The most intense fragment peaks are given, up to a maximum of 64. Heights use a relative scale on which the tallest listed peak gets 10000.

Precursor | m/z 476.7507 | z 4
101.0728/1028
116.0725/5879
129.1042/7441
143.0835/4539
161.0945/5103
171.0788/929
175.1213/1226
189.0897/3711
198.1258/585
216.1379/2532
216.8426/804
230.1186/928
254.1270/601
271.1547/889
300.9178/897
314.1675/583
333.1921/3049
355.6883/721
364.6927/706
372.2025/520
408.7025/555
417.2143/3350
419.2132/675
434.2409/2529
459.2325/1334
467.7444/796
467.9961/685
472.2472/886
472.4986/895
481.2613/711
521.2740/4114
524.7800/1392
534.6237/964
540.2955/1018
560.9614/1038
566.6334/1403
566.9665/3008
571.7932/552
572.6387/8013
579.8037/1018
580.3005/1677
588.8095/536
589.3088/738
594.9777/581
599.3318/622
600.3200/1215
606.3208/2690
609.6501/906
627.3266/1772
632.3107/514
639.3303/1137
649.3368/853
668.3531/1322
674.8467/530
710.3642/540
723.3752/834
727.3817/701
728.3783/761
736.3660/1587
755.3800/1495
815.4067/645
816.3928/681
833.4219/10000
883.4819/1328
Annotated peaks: 101.0728 [imm. Q], 161.0945 [a2], 171.0788 [b2-H2O], 175.1213 [y1], 189.0897 [b2], 198.1258 [int. SK-H2O], 216.1379 [int. SK], 230.1186 [b4(2+)], 271.1547 [int. NR], 314.1675 [b6(2+)], 333.1921 [y3], 355.6883 [b7-H2O(2+)], 364.6927 [b7(2+)], 372.2025 [int. TNR], 408.7025 [y8-NH3(2+)], 417.2143 [y8(2+)], 434.2409 [y4], 459.2325 [b4], 472.2472 [precursor-H2O(4+)], 472.4986 [precursor-NH3(4+)], 481.2613 [y9(2+)], 521.2740 [y5], 524.7800 [y10(2+)], 534.6237 [y15(3+)], 572.6387 [y16(3+)], 579.8037 [y11-H2O(2+)], 580.3005 [y11-NH3(2+)], 588.8095 [y11(2+)], 589.3088 [y11(2+) 13C], 599.3318 [a6], 606.3208 [y17(3+)], 627.3266 [b6], 632.3107 [y6-NH3], 639.3303 [y12(2+)], 649.3368 [y6], 674.8467 [y13(2+)], 710.3642 [b7-H2O], 723.3752 [y14(2+)], 728.3783 [b7], 736.3660 [y7], 815.4067 [y8-H2O], 816.3928 [y8-NH3], 833.4219 [y8]
Peptide: STNRPATQSKPSQSTSAR (confident, 99%)
PTMs: none
Formula: C75H130N28O30
Monoisotopic mass: 1902.9508 Da
Precursor error: +12.0 ppm
Protein: Translation initiation factor IF-2 (infB, A0A5F0MBC6)
Protein's organism: Carnobacterium divergens
Precursor neutral mass: 1902.974 Da
Order taken from the database: S16-A17

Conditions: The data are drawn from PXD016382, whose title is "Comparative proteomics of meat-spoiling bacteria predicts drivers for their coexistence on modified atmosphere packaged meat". Sample conditions: material: bacterial cells; medium: meat simulation medium; time: exponential growth phase. Digestion of the proteins employed trypsin. Instrument and fragmentation method: Q Exactive HF-X, HCD.